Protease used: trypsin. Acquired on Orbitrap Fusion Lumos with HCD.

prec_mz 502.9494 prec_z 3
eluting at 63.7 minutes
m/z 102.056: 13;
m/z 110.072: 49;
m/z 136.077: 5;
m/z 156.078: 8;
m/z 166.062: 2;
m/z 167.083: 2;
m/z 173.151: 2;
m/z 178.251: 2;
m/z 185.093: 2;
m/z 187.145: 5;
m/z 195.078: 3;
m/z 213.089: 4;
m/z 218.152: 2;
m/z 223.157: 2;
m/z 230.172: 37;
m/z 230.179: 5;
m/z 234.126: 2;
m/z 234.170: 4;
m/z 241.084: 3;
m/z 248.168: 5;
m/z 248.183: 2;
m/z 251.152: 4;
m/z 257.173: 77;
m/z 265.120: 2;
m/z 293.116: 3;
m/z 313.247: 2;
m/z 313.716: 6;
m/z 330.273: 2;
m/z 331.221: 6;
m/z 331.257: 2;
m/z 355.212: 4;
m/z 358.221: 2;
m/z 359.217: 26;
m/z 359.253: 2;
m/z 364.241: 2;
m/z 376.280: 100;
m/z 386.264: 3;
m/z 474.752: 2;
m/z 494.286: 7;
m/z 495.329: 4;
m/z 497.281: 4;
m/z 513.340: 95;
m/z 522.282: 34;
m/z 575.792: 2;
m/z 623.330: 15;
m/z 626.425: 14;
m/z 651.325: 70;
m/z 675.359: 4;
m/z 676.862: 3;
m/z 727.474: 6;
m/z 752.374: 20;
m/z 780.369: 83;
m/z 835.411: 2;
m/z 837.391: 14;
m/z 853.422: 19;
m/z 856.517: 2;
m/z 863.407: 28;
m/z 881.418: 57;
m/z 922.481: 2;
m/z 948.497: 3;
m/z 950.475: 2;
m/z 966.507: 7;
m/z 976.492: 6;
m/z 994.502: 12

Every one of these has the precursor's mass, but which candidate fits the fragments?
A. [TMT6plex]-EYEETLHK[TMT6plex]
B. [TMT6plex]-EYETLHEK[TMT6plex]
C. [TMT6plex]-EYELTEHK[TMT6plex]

Option A. A count of matched b and y ions gives 14 for A, 6 for B and 8 for C.

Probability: 0.99
Peaks accounted for: 102.056: Imm-E | 110.072: Imm-H | 136.077: Imm-Y | 223.157: LH-CO internal | 230.172: intact tag | 251.152: LH internal | 257.173: y(2)²⁺ | 265.120: YE-CO internal | 293.116: YE internal | 313.716: y(3)²⁺ | 331.221: a(1) | 359.217: b(1) | 359.253: y(1)-NH3 | 364.241: y(4)²⁺ | 376.280: y(1) | 494.286: a(2) | 495.329: y(2)-H2O | 513.340: y(2) | 522.282: b(2) | 623.330: a(3) | 626.425: y(3) | 651.325: b(3) | 727.474: y(4) | 752.374: a(4) | 780.369: b(4) | 853.422: a(5) | 856.517: y(5) | 863.407: b(5)-H2O | 881.418: b(5) | 966.507: a(6) | 976.492: b(6)-H2O | 994.502: b(6)